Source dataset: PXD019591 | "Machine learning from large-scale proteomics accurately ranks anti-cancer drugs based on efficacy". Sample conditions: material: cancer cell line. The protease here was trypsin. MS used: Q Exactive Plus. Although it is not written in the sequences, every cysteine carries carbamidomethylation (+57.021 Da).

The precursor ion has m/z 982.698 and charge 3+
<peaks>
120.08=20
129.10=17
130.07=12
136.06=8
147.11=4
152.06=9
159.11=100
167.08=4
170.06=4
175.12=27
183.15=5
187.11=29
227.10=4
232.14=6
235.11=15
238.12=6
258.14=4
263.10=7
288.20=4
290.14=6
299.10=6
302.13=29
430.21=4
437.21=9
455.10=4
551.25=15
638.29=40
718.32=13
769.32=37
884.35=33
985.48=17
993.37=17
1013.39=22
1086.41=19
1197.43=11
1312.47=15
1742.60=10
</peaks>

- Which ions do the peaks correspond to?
  y1 +R = 175.12, y2 +D = 290.14, y3 +F = 437.21, y4 +N = 551.25, y5 +S = 638.29, y6 +M = 769.32, y7 +D = 884.35, y8 +E = 1013.39, b2 +SV = 187.11, b3 +D = 302.13, y10-H3PO4 = 1197.43, y11-H3PO4 = 1312.47, y14-H3PO4 = 1742.60, y16-H3PO4++ = 993.37, y17-H3PO4++ = 1086.41, a2 = 159.11, int. DF-CO = 235.11, int. DF = 263.10, int. WKD = 430.21, Imm-F = 120.08

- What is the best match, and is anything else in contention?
  - SVDFNNWKDWEDDS[Phospho]DEDMSNFDR (very high)